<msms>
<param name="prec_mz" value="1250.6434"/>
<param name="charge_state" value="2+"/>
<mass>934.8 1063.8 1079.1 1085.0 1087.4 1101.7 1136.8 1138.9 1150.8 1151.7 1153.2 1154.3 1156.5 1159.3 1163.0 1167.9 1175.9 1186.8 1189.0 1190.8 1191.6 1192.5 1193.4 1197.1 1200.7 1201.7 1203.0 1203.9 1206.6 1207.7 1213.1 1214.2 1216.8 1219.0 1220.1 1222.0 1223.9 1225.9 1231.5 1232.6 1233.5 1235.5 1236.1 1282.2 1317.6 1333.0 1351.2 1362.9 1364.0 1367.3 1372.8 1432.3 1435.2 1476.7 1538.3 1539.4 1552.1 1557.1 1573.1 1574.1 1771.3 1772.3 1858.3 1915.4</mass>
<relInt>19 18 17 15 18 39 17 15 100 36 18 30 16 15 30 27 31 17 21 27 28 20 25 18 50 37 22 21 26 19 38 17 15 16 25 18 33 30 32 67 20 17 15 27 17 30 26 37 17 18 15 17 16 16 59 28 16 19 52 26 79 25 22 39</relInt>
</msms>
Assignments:
y9	934.8
y10	1063.8
y22^2	1101.7
b12	1138.9
y11	1150.8
y11 iso1	1151.7
b14-H2O	1333.0
b14	1351.2
y13	1362.9
y13 iso1	1364.0
y15	1573.1
y15 iso1	1574.1
y17	1771.3
y17 iso1	1772.3
y18	1858.3
y19	1915.4
Candidate: NAISSLGSPTPILVSEGANTMDIGR
How sure: 0.90
Chemical formula: C105H178N30O38S; Calculated mass: 2499.2639 Da; Cleavages seen: 9 of 24; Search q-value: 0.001; Source protein: 2-hydroxyacyl-CoA lyase (SELMODRAFT_179619, D8SH08); Position in protein: 376-400; Organism: Selaginella moellendorffii

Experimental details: Organism: Selaginella moellendorffii. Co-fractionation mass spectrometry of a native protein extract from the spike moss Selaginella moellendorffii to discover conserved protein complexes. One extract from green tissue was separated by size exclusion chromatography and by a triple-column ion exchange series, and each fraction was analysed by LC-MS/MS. Digestion of the proteins employed trypsin. Measured on Orbitrap Fusion Lumos. Fragment m/z values are accurate only to about 0.5.